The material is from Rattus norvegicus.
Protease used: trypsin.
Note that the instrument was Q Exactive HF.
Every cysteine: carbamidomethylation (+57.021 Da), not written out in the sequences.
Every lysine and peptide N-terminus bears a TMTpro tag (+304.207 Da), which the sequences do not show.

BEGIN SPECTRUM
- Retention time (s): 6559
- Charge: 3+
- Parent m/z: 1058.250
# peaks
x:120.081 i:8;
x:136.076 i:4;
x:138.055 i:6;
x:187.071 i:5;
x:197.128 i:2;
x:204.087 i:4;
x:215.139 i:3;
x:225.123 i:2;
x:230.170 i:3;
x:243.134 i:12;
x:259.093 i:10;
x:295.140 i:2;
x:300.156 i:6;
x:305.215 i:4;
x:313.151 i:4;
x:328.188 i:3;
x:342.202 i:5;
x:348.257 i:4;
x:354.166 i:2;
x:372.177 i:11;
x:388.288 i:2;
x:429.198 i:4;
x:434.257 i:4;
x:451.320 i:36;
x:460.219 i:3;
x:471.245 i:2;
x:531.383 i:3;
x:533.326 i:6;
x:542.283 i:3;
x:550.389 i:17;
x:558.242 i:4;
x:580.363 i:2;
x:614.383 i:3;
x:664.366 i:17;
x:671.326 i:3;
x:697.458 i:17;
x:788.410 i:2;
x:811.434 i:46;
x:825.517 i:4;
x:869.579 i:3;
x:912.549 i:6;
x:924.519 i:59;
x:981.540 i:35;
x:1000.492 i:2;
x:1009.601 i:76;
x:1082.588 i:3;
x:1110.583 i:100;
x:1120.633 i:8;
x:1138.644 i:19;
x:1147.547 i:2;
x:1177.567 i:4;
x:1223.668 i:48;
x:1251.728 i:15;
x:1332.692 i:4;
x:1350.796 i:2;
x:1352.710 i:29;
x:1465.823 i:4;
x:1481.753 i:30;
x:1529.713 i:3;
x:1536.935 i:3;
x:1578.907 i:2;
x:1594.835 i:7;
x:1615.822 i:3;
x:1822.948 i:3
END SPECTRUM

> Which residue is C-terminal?
The residue is lysine (K).

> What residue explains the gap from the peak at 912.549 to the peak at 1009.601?
Between the peaks lies a gap of 97.052, matching proline (P), for which the residue mass is 97.053.

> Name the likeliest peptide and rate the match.
EVMFLGELEEILDVIEPSQFVK [0.99]

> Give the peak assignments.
{"y1": 451.32, "y2": 550.39, "y3": 697.46, "y4": 825.52, "y5": 912.55, "y6": 1009.60, "y7": 1138.64, "y8": 1251.73, "y9": 1350.80, "y10": 1465.82, "y11": 1578.91, "b1": 434.26, "b2": 533.33, "b3": 664.37, "b4": 811.43, "b5": 924.52, "b6": 981.54, "b7": 1110.58, "b8": 1223.67, "b9": 1352.71, "b10": 1481.75, "b11": 1594.84, "b13": 1822.95, "y7-18": 1120.63, "a7": 1082.59, "internal GE": 187.07, "internal EL-28": 215.14, "internal EL-18": 225.12, "internal EL": 243.13, "internal EE": 259.09, "internal PSQ-18": 295.14, "internal LGE": 300.16, "internal PSQ": 313.15, "internal LDV": 328.19, "internal ILD": 342.20, "internal ELE-18": 354.17, "internal ELE": 372.18, "internal GELE": 429.20, "internal PSQF": 460.22, "internal EILD": 471.25, "imm F": 120.08, "whole tag": 305.22}